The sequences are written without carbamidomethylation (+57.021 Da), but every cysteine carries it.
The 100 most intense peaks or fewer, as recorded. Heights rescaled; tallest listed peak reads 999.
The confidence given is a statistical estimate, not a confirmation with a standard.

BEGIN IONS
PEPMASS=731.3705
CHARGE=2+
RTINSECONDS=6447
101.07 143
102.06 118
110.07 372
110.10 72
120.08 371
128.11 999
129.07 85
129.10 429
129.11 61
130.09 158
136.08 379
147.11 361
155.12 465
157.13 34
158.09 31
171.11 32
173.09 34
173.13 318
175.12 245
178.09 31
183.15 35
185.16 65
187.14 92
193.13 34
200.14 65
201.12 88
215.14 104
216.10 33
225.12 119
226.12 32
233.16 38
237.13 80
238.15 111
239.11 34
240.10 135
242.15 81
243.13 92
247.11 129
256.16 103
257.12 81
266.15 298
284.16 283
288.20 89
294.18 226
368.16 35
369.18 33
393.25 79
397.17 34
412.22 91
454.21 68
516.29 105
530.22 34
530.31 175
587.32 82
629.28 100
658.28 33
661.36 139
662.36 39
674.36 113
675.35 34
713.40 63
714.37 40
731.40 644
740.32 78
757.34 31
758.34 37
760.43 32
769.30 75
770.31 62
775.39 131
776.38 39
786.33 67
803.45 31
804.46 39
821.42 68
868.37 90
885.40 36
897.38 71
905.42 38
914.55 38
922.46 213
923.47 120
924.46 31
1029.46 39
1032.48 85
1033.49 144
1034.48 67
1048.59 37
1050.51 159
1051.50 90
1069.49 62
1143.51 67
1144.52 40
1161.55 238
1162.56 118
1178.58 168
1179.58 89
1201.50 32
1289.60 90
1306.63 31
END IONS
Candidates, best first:
- (ac)-LQQQFNMHVFK: 0.90
Modified residues: acetylation on the N-terminus
Elemental formula: C67H100N18O17S
Calculated mass: 1460.7235 Da
Mass error: +2.0 ppm
Explained intensity: 50%
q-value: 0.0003
Protein match: Unconventional myosin-Va (Myo5a, Q99104)
Residues: 461-471
Species: Mus musculus
Measured neutral mass: 1460.726 Da
Order not shown by the fragments: none
Ion assignments:
- 147.11: y1
- 294.18: y2
- 393.25: y3
- 530.31: y4
- 661.36: y5
- 775.39: y6
- 922.46: y7
- 1050.51: y8
- 1178.58: y9
- 1306.63: y10
- 284.16: b2
- 412.22: b3
- 1069.49: b8
- 129.10: y1-H2O
- 130.09: y1-NH3
- 905.42: y7-NH3
- 1033.49: y8-NH3
- 1161.55: y9-NH3
- 1289.60: y10-NH3
- 266.15: b2-H2O
- 128.11: a1
- 256.16: a2
- 237.13: int(HV)
- 257.12: int(QQ)
- 530.22: int(FNMH)
- 101.07: imm(Q)
- 110.07: imm(H)
- 120.08: imm(F)
- 129.11: a1 13C
- 662.36: y5 13C
- 1162.56: y9-NH3 13C
- 1179.58: y9 13C

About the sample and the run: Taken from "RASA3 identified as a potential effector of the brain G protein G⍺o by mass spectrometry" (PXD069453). Taxon: Mus musculus. Recorded for this sample: material: whole brain lysate immunoprecipitate; treatment: anti-Gαo IP, GTPγS; dose: 100 µM nucleotide; extract: gel plug in-gel tryptic digest. Digestion: trypsin. The mass spectrometer used for acquisition was Q Exactive Plus.